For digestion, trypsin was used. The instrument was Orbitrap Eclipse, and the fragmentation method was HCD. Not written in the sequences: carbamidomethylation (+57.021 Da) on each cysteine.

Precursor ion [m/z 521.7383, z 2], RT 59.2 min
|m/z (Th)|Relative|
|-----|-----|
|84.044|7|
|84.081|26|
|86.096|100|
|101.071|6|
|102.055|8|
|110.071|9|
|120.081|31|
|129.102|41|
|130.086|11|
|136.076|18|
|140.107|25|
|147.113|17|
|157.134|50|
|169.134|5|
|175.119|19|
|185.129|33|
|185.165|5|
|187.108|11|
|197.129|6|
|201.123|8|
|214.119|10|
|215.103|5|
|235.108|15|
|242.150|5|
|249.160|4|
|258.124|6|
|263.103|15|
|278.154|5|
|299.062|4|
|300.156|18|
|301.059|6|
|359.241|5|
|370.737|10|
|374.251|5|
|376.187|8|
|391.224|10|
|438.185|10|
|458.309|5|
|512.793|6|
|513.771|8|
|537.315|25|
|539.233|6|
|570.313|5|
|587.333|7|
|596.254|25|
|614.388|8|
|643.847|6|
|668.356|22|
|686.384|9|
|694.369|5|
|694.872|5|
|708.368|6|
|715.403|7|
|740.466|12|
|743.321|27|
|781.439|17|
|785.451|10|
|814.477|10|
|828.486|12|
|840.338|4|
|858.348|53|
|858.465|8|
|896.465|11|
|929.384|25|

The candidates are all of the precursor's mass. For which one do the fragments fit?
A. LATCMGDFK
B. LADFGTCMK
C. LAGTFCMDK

The answer is LADFGTCMK, option B.

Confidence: 0.99
Fragment ions:
* 147.113 = y1+
* 278.154 = y2+
* 438.185 = y3+
* 539.233 = y4+
* 596.254 = y5+
* 743.321 = y6+
* 858.348 = y7+
* 929.384 = y8+
* 185.129 = b2+
* 300.156 = b3+
* 129.102 = y1-H2O+
* 130.086 = y1-NH3+
* 840.338 = y7-H2O+
* 157.134 = a2+
* 235.108 = int DF-CO
* 263.103 = int DF
* 84.081 = Imm-K-NH3
* 86.096 = Imm-L/I
* 120.081 = Imm-F